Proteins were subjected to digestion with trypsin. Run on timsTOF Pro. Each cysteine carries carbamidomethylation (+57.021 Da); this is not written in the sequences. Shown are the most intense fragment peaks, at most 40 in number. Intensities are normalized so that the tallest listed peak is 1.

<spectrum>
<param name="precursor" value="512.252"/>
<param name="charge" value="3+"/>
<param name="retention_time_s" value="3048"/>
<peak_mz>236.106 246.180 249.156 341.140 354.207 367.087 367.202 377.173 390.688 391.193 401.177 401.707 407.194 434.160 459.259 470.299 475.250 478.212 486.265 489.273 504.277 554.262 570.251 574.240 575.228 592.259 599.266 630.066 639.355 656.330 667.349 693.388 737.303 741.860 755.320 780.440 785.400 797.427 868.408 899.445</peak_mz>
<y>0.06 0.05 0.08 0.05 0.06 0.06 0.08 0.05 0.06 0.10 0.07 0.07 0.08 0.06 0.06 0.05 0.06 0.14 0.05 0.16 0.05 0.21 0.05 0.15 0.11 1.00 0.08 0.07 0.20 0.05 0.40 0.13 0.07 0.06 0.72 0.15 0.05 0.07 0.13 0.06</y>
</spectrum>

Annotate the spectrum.
- y3, 377.173
- b3, 407.194
- y4, 478.212
- internal DFIL, 489.273
- b4, 554.262
- y5-H2O, 574.240
- y5-NH3, 575.228
- y5, 592.259
- a5, 639.355
- b5, 667.349
- y6-H2O, 737.303
- y6, 755.320
- b6, 780.440
- y7, 868.408

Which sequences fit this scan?
1. YKDFILYNTDDK (confidence 99%)